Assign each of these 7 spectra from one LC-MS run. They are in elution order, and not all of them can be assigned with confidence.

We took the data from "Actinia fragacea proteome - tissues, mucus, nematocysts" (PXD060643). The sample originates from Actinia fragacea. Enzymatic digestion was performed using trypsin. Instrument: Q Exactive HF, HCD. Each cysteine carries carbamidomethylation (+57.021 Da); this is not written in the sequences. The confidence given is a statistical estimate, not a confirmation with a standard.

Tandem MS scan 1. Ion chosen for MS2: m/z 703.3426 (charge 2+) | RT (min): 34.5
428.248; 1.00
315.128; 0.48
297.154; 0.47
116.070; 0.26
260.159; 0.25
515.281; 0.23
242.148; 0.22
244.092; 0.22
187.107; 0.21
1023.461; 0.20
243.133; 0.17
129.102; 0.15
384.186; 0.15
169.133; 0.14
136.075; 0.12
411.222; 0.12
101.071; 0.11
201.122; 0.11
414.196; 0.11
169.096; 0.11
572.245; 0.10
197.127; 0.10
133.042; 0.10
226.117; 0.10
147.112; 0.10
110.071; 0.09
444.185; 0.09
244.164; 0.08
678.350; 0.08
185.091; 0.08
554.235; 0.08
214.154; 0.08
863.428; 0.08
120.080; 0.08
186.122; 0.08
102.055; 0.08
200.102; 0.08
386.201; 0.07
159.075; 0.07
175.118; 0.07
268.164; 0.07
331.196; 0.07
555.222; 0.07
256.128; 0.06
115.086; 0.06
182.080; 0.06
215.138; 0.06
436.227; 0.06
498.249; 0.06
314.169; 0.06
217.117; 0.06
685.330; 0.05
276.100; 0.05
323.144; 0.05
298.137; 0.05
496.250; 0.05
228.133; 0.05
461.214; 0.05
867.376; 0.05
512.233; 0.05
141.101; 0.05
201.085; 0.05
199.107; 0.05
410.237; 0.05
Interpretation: GQHLLEGQCPVAP
Posterior probability: 90%
Error: -8.1 ppm
Peak identities:
428.248; 1.00 unassigned
315.128; 0.48 unassigned
297.154; 0.47 unassigned
116.070; 0.26 y1+
260.159; 0.25 unassigned
515.281; 0.23 unassigned
242.148; 0.22 unassigned
244.092; 0.22 unassigned
187.107; 0.21 y2+
1023.461; 0.20 b9+
243.133; 0.17 unassigned
129.102; 0.15 unassigned
384.186; 0.15 unassigned
169.133; 0.14 unassigned
136.075; 0.12 unassigned
411.222; 0.12 unassigned
101.071; 0.11 imm(Q)
201.122; 0.11 unassigned
414.196; 0.11 unassigned
169.096; 0.11 y2-H2O+
572.245; 0.10 unassigned
197.127; 0.10 unassigned
133.042; 0.10 imm(C(cam))
226.117; 0.10 unassigned
147.112; 0.10 unassigned
110.071; 0.09 imm(H)
444.185; 0.09 unassigned
244.164; 0.08 unassigned
678.350; 0.08 b6+
185.091; 0.08 unassigned
554.235; 0.08 unassigned
214.154; 0.08 unassigned
863.428; 0.08 b8+
120.080; 0.08 unassigned
186.122; 0.08 unassigned
102.055; 0.08 imm(E)
200.102; 0.08 unassigned
386.201; 0.07 unassigned
159.075; 0.07 unassigned
175.118; 0.07 unassigned
268.164; 0.07 y3-H2O+
331.196; 0.07 unassigned
555.222; 0.07 unassigned
256.128; 0.06 unassigned
115.086; 0.06 unassigned
182.080; 0.06 unassigned
215.138; 0.06 unassigned
436.227; 0.06 b4+
498.249; 0.06 unassigned
314.169; 0.06 unassigned
217.117; 0.06 unassigned
685.330; 0.05 unassigned
276.100; 0.05 unassigned
323.144; 0.05 b3+
298.137; 0.05 unassigned
496.250; 0.05 unassigned
228.133; 0.05 unassigned
461.214; 0.05 unassigned
867.376; 0.05 unassigned
512.233; 0.05 b9++
141.101; 0.05 unassigned
201.085; 0.05 unassigned
199.107; 0.05 unassigned
410.237; 0.05 unassigned

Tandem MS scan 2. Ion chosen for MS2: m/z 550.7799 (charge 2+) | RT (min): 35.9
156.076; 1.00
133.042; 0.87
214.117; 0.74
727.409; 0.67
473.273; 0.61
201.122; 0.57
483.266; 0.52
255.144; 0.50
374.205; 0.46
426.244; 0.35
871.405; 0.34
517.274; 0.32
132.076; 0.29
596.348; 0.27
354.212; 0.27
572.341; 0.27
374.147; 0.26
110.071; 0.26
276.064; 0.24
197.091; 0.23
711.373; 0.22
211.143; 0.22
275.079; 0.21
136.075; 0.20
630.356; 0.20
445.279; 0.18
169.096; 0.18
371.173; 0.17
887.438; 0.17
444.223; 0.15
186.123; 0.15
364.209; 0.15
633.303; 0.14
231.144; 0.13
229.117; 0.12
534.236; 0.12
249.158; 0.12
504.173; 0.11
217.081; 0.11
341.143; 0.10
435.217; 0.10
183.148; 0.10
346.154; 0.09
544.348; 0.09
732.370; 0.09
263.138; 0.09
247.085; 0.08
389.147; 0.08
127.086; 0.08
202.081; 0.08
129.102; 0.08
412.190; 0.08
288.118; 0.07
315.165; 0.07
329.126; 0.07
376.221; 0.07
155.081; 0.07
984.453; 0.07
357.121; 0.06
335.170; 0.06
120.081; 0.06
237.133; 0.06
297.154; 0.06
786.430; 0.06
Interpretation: VNCPLYVVH
Posterior probability: 99%
Error: -2.9 ppm | Source protein: dihydropyrimidinase (LOC116307765, A0A6P8JAU8)
Peak identities:
156.076; 1.00 y1+
133.042; 0.87 imm(C(cam))
214.117; 0.74 b2+
727.409; 0.67 y6+
473.273; 0.61 internal-PLYV
201.122; 0.57 unassigned
483.266; 0.52 unassigned
255.144; 0.50 y2+
374.205; 0.46 internal-PLY
426.244; 0.35 unassigned
871.405; 0.34 unassigned
517.274; 0.32 y4+
132.076; 0.29 unassigned
596.348; 0.27 unassigned
354.212; 0.27 y3+
572.341; 0.27 internal-PLYVV
374.147; 0.26 b3+
110.071; 0.26 imm(H)
276.064; 0.24 unassigned
197.091; 0.23 b2-NH3+
711.373; 0.22 unassigned
211.143; 0.22 unassigned
275.079; 0.21 unassigned
136.075; 0.20 imm(Y)
630.356; 0.20 y5+
445.279; 0.18 unassigned
169.096; 0.18 unassigned
371.173; 0.17 internal-CPL
887.438; 0.17 y7+
444.223; 0.15 y7++
186.123; 0.15 a2+
364.209; 0.15 y6++
633.303; 0.14 unassigned
231.144; 0.13 unassigned
229.117; 0.12 unassigned
534.236; 0.12 internal-CPLY
249.158; 0.12 unassigned
504.173; 0.11 unassigned
217.081; 0.11 unassigned
341.143; 0.10 unassigned
435.217; 0.10 unassigned
183.148; 0.10 unassigned
346.154; 0.09 a3+
544.348; 0.09 unassigned
732.370; 0.09 unassigned
263.138; 0.09 unassigned
247.085; 0.08 unassigned
389.147; 0.08 unassigned
127.086; 0.08 unassigned
202.081; 0.08 unassigned
129.102; 0.08 unassigned
412.190; 0.08 unassigned
288.118; 0.07 unassigned
315.165; 0.07 unassigned
329.126; 0.07 unassigned
376.221; 0.07 internal-LYV
155.081; 0.07 unassigned
984.453; 0.07 y8-NH3+
357.121; 0.06 b3-NH3+
335.170; 0.06 unassigned
120.081; 0.06 unassigned
237.133; 0.06 y2-H2O+
297.154; 0.06 unassigned
786.430; 0.06 unassigned

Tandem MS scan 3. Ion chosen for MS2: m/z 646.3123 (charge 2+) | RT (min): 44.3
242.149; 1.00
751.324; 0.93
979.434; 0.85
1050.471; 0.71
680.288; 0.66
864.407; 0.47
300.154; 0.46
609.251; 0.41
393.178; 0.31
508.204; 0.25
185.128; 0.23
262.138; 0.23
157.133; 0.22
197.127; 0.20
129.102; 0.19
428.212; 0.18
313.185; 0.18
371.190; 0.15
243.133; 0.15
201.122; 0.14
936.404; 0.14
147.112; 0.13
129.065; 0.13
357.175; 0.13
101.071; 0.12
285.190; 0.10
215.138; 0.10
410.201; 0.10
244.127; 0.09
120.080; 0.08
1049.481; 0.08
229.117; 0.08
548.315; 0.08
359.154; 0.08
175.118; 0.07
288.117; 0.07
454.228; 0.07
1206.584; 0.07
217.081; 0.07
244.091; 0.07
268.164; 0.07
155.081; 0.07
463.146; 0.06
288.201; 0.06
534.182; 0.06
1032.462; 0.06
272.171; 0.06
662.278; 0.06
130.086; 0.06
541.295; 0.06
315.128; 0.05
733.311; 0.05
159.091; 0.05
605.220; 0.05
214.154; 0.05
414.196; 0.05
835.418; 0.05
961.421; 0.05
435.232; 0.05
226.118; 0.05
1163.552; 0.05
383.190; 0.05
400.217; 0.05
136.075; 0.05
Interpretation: unknown

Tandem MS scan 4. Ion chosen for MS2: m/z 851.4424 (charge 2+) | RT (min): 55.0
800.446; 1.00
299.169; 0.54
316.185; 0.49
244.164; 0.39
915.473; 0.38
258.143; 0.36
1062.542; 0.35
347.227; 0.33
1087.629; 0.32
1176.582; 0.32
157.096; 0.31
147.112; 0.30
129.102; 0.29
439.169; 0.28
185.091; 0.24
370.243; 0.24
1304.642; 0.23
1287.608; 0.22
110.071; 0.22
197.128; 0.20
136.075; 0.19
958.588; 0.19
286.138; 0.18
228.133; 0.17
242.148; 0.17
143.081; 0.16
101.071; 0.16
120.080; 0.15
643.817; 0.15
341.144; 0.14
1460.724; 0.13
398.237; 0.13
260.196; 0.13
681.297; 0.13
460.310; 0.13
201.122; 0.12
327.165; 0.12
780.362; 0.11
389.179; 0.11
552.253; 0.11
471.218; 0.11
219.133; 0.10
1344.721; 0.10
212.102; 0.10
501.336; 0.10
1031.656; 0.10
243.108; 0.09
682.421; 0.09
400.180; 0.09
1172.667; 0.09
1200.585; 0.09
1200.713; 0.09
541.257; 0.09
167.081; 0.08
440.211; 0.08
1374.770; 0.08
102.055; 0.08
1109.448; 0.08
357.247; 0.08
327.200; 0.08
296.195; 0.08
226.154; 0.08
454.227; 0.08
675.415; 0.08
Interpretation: AAVGVQNFDPNEISLK
Posterior probability: 99%
Error: -1.8 ppm
Peak identities:
800.446; 1.00 y7+
299.169; 0.54 b4+
316.185; 0.49 unassigned
244.164; 0.39 unassigned
915.473; 0.38 y8+
258.143; 0.36 unassigned
1062.542; 0.35 y9+
347.227; 0.33 y3+
1087.629; 0.32 unassigned
1176.582; 0.32 y10+
157.096; 0.31 internal-VG
147.112; 0.30 y1+
129.102; 0.29 y1-H2O+
439.169; 0.28 unassigned
185.091; 0.24 unassigned
370.243; 0.24 a5+
1304.642; 0.23 y11+
1287.608; 0.22 y11-NH3+
110.071; 0.22 unassigned
197.128; 0.20 unassigned
136.075; 0.19 unassigned
958.588; 0.19 unassigned
286.138; 0.18 unassigned
228.133; 0.17 internal-VQ
242.148; 0.17 b3+
143.081; 0.16 b2+
101.071; 0.16 imm(Q)
120.080; 0.15 imm(F)
643.817; 0.15 y11-H2O++
341.144; 0.14 internal-PNE
1460.724; 0.13 y13+
398.237; 0.13 b5+
260.196; 0.13 y2+
681.297; 0.13 unassigned
460.310; 0.13 y4+
201.122; 0.12 internal-IS
327.165; 0.12 unassigned
780.362; 0.11 unassigned
389.179; 0.11 unassigned
552.253; 0.11 unassigned
471.218; 0.11 unassigned
219.133; 0.10 unassigned
1344.721; 0.10 unassigned
212.102; 0.10 internal-PN
501.336; 0.10 unassigned
1031.656; 0.10 unassigned
243.108; 0.09 internal-QN
682.421; 0.09 unassigned
400.180; 0.09 unassigned
1172.667; 0.09 unassigned
1200.585; 0.09 unassigned
1200.713; 0.09 unassigned
541.257; 0.09 internal-PNEIS
167.081; 0.08 unassigned
440.211; 0.08 unassigned
1374.770; 0.08 unassigned
102.055; 0.08 imm(E)
1109.448; 0.08 unassigned
357.247; 0.08 unassigned
327.200; 0.08 internal-AVGV
296.195; 0.08 unassigned
226.154; 0.08 unassigned
454.227; 0.08 internal-PNEI
675.415; 0.08 unassigned

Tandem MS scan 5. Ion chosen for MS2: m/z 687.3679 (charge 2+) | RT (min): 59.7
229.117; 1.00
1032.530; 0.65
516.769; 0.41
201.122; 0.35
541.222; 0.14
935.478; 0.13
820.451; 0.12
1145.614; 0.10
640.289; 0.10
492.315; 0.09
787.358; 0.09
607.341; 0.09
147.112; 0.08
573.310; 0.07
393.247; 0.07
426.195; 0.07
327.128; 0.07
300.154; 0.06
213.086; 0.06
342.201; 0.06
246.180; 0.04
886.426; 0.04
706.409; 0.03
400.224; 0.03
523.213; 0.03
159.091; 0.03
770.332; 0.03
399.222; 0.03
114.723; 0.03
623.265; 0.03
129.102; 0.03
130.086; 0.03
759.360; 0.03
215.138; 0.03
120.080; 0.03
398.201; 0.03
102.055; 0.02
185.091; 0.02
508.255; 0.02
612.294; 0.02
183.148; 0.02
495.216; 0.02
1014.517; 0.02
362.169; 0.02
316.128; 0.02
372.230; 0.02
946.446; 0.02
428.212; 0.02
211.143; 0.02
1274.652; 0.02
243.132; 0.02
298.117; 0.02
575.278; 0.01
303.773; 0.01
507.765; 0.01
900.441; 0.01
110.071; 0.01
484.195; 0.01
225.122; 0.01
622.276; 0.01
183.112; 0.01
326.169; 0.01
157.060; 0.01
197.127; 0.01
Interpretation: VELPDNVDVFVK
Posterior probability: 99%
Error: -1.9 ppm | Source protein: Large ribosomal subunit protein uL6 (LOC116300284, A0A6P8IC26)
Peak identities:
229.117; 1.00 b2+
1032.530; 0.65 y9+
516.769; 0.41 y9++
201.122; 0.35 a2+
541.222; 0.14 internal-PDNVD
935.478; 0.13 y8+
820.451; 0.12 y7+
1145.614; 0.10 y10+
640.289; 0.10 internal-PDNVDV
492.315; 0.09 y4+
787.358; 0.09 unassigned
607.341; 0.09 y5+
147.112; 0.08 y1+
573.310; 0.07 y10++
393.247; 0.07 y3+
426.195; 0.07 internal-PDNV
327.128; 0.07 internal-PDN
300.154; 0.06 unassigned
213.086; 0.06 internal-PD
342.201; 0.06 b3+
246.180; 0.04 y2+
886.426; 0.04 unassigned
706.409; 0.03 y6+
400.224; 0.03 unassigned
523.213; 0.03 unassigned
159.091; 0.03 unassigned
770.332; 0.03 unassigned
399.222; 0.03 unassigned
114.723; 0.03 unassigned
623.265; 0.03 unassigned
129.102; 0.03 y1-H2O+
130.086; 0.03 y1-NH3+
759.360; 0.03 unassigned
215.138; 0.03 internal-EL-CO
120.080; 0.03 imm(F)
398.201; 0.03 unassigned
102.055; 0.02 imm(E)
185.091; 0.02 internal-PD-CO
508.255; 0.02 y9-NH3++
612.294; 0.02 unassigned
183.148; 0.02 internal-LP-CO
495.216; 0.02 unassigned
1014.517; 0.02 y9-H2O+
362.169; 0.02 internal-DVF
316.128; 0.02 unassigned
372.230; 0.02 unassigned
946.446; 0.02 unassigned
428.212; 0.02 internal-NVDV
211.143; 0.02 internal-LP
1274.652; 0.02 y11+
243.132; 0.02 internal-EL
298.117; 0.02 unassigned
575.278; 0.01 unassigned
303.773; 0.01 unassigned
507.765; 0.01 y9-H2O++
900.441; 0.01 unassigned
110.071; 0.01 unassigned
484.195; 0.01 unassigned
225.122; 0.01 internal-EL-H2O
622.276; 0.01 unassigned
183.112; 0.01 unassigned
326.169; 0.01 internal-LPD
157.060; 0.01 unassigned
197.127; 0.01 unassigned

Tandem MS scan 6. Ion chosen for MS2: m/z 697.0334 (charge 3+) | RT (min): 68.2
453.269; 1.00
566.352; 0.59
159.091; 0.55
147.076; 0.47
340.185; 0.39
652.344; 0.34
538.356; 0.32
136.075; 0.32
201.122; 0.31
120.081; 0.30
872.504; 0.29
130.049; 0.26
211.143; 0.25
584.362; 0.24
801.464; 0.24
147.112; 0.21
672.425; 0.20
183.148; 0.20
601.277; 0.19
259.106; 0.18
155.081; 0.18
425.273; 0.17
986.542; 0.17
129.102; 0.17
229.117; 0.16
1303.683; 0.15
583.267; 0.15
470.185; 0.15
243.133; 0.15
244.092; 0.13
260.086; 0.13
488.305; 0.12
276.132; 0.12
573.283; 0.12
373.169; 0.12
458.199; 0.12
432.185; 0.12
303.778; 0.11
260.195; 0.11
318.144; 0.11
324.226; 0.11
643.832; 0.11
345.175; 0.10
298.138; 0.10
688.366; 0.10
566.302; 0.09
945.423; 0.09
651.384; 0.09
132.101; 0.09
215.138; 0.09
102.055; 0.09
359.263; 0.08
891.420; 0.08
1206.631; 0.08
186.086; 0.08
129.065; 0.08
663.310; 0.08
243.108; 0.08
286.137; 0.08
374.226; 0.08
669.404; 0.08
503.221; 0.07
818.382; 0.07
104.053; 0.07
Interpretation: EVSDGIIAPGYNAEALEVLK isolated at M+1
Posterior probability: 99%
Source protein: Bifunctional purine biosynthesis protein ATIC (LOC116304669, A0A6P8ITK9)
Peak identities:
453.269; 1.00 unassigned
566.352; 0.59 unassigned
159.091; 0.55 unassigned
147.076; 0.47 unassigned
340.185; 0.39 unassigned
652.344; 0.34 y12++
538.356; 0.32 unassigned
136.075; 0.32 imm(Y)
201.122; 0.31 a2+
120.081; 0.30 unassigned
872.504; 0.29 y8+
130.049; 0.26 unassigned
211.143; 0.25 unassigned
584.362; 0.24 y5-NH3+
801.464; 0.24 y7+
147.112; 0.21 y1+
672.425; 0.20 y6+
183.148; 0.20 unassigned
601.277; 0.19 b6+
259.106; 0.18 unassigned
155.081; 0.18 unassigned
425.273; 0.17 unassigned
986.542; 0.17 y9+
129.102; 0.17 y1-H2O+
229.117; 0.16 b2+
1303.683; 0.15 y12+
583.267; 0.15 b6-H2O+
470.185; 0.15 b5-H2O+
243.133; 0.15 unassigned
244.092; 0.13 unassigned
260.086; 0.13 internal-SDG
488.305; 0.12 y4+
276.132; 0.12 unassigned
573.283; 0.12 a6+
373.169; 0.12 internal-SDGI
458.199; 0.12 unassigned
432.185; 0.12 internal-PGYN
303.778; 0.11 unassigned
260.195; 0.11 y2+
318.144; 0.11 internal-PGY
324.226; 0.11 unassigned
643.832; 0.11 y12-NH3++
345.175; 0.10 unassigned
298.138; 0.10 b3-H2O+
688.366; 0.10 unassigned
566.302; 0.09 y10-H2O++
945.423; 0.09 unassigned
651.384; 0.09 unassigned
132.101; 0.09 unassigned
215.138; 0.09 unassigned
102.055; 0.09 a1+
359.263; 0.08 y3+
891.420; 0.08 unassigned
1206.631; 0.08 y11+
186.086; 0.08 unassigned
129.065; 0.08 unassigned
663.310; 0.08 unassigned
243.108; 0.08 unassigned
286.137; 0.08 internal-DGI
374.226; 0.08 unassigned
669.404; 0.08 unassigned
503.221; 0.07 internal-PGYNA
818.382; 0.07 unassigned
104.053; 0.07 unassigned

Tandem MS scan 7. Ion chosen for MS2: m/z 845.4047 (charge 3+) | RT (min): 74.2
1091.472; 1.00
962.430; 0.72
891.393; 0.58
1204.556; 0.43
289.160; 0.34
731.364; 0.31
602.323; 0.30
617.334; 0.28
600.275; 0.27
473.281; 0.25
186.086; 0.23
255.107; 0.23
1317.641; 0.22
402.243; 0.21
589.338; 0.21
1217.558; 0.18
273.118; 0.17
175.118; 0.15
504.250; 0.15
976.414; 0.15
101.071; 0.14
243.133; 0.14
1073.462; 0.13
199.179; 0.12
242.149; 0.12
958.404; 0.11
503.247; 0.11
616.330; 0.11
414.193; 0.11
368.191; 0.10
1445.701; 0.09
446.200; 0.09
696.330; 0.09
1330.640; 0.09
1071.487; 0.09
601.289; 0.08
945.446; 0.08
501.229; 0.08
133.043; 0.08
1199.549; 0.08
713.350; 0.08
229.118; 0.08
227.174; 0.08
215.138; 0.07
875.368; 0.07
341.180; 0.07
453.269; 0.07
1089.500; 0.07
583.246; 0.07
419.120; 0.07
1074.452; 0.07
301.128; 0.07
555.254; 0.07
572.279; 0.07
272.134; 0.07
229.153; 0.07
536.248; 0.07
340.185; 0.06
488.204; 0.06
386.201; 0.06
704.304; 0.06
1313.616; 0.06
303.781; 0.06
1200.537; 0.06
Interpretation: ANSIDSTADTLQLIEACEEAINR
Posterior probability: 99%
Error: -1.7 ppm | Source protein: Vinculin (LOC116293823, A0A6P8HPZ5)
Peak identities:
1091.472; 1.00 y9+
962.430; 0.72 y8+
891.393; 0.58 y7+
1204.556; 0.43 y10+
289.160; 0.34 y2+
731.364; 0.31 y6+
602.323; 0.30 y5+
617.334; 0.28 unassigned
600.275; 0.27 unassigned
473.281; 0.25 y4+
186.086; 0.23 b2+
255.107; 0.23 b3-H2O+
1317.641; 0.22 y11+
402.243; 0.21 y3+
589.338; 0.21 unassigned
1217.558; 0.18 b12+
273.118; 0.17 b3+
175.118; 0.15 y1+
504.250; 0.15 unassigned
976.414; 0.15 b10+
101.071; 0.14 imm(Q)
243.133; 0.14 internal-IE
1073.462; 0.13 y9-H2O+
199.179; 0.12 internal-LI-CO
242.149; 0.12 internal-LQ
958.404; 0.11 b10-H2O+
503.247; 0.11 unassigned
616.330; 0.11 unassigned
414.193; 0.11 unassigned
368.191; 0.10 b4-H2O+
1445.701; 0.09 y12+
446.200; 0.09 y7++
696.330; 0.09 unassigned
1330.640; 0.09 b13+
1071.487; 0.09 b11-H2O+
601.289; 0.08 unassigned
945.446; 0.08 unassigned
501.229; 0.08 b5+
133.043; 0.08 imm(C(cam))
1199.549; 0.08 b12-H2O+
713.350; 0.08 y6-H2O+
229.118; 0.08 internal-ID
227.174; 0.08 internal-LI
215.138; 0.07 internal-TL
875.368; 0.07 b9+
341.180; 0.07 unassigned
453.269; 0.07 unassigned
1089.500; 0.07 b11+
583.246; 0.07 unassigned
419.120; 0.07 internal-CEE
1074.452; 0.07 y9-NH3+
301.128; 0.07 unassigned
555.254; 0.07 unassigned
572.279; 0.07 unassigned
272.134; 0.07 y2-NH3+
229.153; 0.07 unassigned
536.248; 0.07 unassigned
340.185; 0.06 unassigned
488.204; 0.06 unassigned
386.201; 0.06 b4+
704.304; 0.06 unassigned
1313.616; 0.06 b13-NH3+
303.781; 0.06 unassigned
1200.537; 0.06 b12-NH3+